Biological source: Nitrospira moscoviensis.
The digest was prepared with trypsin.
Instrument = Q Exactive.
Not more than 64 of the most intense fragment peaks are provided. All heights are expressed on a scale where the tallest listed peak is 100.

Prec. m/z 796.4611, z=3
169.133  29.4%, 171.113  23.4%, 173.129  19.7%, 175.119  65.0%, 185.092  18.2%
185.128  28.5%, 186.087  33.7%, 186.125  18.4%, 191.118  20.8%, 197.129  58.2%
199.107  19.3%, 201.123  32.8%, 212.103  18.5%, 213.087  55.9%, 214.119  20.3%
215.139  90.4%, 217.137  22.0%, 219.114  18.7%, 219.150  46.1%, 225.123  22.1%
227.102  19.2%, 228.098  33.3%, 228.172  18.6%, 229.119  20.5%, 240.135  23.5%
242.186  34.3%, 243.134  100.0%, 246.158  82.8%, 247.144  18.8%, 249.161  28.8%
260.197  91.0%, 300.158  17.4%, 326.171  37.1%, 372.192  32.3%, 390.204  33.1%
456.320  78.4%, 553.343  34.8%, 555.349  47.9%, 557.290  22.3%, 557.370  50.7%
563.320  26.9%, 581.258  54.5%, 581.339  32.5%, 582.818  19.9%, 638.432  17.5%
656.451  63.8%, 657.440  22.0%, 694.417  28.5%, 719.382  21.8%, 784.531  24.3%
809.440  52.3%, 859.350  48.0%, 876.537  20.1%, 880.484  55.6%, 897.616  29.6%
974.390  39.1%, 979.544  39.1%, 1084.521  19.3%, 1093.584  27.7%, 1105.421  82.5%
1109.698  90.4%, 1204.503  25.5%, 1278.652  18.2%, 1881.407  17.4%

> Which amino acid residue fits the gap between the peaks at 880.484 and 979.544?
Gap of 99.060 observed, consistent with residue mass 99.068 for valine (V).

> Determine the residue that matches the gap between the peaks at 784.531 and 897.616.
It works out to 113.085, which fits leucine or isoleucine (L/I) (residue mass 113.084).

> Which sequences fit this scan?
[-17.0265]-QLVKELDAVNANPDLKVTPVLK (99%)

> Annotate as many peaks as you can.
a2 (197.129), b2 (225.123), y2-18 (242.186), y2 (260.197), int. LDA (300.158), int. PDL (326.171), y4 (456.320), y10^2 (555.349), y5 (557.370), b5-18 (563.320), b5 (581.339), b11^2 (582.818), y6-18 (638.432), b6 (694.417), y7 (784.531), b7 (809.440), b8 (880.484), y8 (897.616), b9 (979.544), b10 (1093.584), y10 (1109.698), b12 (1278.652)
Apparently also in the isolation window: ELFVMDYDGYDAR, charge 2, m/z 797.35; its peaks: y1 (175.119), b2 (243.134), y2 (246.158), b3 (390.204), y8 (974.390), y9 (1105.421), y10 (1204.503)